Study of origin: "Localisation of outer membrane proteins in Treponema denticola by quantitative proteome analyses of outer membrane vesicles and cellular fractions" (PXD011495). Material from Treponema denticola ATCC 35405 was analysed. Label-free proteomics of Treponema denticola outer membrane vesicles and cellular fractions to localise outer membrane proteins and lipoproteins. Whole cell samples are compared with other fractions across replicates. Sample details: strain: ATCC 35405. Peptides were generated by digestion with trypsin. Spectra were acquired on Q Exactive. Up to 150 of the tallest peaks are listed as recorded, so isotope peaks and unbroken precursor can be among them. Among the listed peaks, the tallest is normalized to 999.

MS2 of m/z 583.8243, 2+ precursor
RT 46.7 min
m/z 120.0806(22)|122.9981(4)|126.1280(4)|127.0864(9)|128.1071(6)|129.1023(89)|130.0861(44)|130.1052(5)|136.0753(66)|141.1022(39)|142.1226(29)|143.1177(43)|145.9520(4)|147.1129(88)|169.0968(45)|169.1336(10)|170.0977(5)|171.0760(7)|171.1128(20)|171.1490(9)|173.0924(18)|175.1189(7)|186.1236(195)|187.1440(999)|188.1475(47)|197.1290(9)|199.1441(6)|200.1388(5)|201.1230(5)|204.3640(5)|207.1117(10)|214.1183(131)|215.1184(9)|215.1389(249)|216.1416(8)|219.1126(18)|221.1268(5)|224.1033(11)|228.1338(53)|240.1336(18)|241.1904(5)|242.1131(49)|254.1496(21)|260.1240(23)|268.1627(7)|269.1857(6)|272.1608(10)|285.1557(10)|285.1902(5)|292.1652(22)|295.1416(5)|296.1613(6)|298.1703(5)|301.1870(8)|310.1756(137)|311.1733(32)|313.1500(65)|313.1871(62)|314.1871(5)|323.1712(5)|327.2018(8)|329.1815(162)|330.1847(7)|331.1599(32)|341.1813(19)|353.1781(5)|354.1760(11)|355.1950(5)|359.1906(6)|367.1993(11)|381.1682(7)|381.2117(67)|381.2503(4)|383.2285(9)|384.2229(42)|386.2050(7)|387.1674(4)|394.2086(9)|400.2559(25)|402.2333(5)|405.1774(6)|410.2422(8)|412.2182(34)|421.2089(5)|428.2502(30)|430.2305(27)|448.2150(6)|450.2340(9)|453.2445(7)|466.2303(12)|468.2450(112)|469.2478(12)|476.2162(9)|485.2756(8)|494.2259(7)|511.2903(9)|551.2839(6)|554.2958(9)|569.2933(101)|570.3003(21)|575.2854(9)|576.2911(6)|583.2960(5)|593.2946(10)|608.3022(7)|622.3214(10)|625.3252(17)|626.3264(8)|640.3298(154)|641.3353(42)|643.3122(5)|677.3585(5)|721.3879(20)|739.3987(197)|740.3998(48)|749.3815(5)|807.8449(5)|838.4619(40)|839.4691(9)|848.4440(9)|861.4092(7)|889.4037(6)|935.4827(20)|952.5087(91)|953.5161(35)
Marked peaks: 147.1129 y1 +K, 310.1756 y2 +Y, 381.2117 y3 +A, 468.2450 y4 +S, 569.2933 y5 +T, 640.3298 y6 +A, 739.3987 y7 +V, 838.4619 y8 +V, 952.5087 y9 +N, 215.1389 b2 +TL, 329.1815 b3 +N, 428.2502 b4 +V, 129.1023 y1-H2O, 130.0861 y1-NH3, 292.1652 y2-H2O, 450.2340 y4-H2O, 551.2839 y5-H2O, 622.3214 y6-H2O, 721.3879 y7-H2O, 935.4827 y9-NH3, 197.1290 b2-H2O, 311.1733 b3-H2O, 410.2422 b4-H2O, 187.1440 a2, 301.1870 a3, 400.2559 a4, 143.1177 internal-VA-CO, 171.1128 internal-VA, 171.1490 internal-VV-CO, 173.0924 internal-AT, 186.1236 internal-NV-CO, 199.1441 internal-VV, 200.1388 internal-LN-CO, 214.1183 internal-NV, 228.1338 internal-LN, 242.1131 internal-ATS-H2O, 254.1496 internal-VAT-H2O, 260.1240 internal-ATS, 272.1608 internal-VAT, 313.1871 internal-NVV, 327.2018 internal-LNV, 331.1599 internal-ATSA, 359.1906 internal-VATS, 384.2229 internal-NVVA, 136.0753 imm(Y), 130.1052 y1-H2O M+1, 188.1475 a2 M+1, 216.1416 b2 M+1, 314.1871 internal-NVV M+1, 330.1847 b3 M+1, 469.2478 y4 M+1, 570.3003 y5 M+1, 641.3353 y6 M+1, 740.3998 y7 M+1, 839.4691 y8 M+1, 953.5161 y9 M+1
Sequence: TLNVVATSAYK (secure, 99%)
Mods: none; Molecular formula: C52H87N13O17; Theoretical neutral mass: 1165.6343 Da; Precursor error: -0.2 ppm; Bond coverage: 9 of 10; Protein: ABC transporter, periplasmic substrate-binding protein (TDE_0386, Q73QQ7); Stretches of unproven order: T1-L2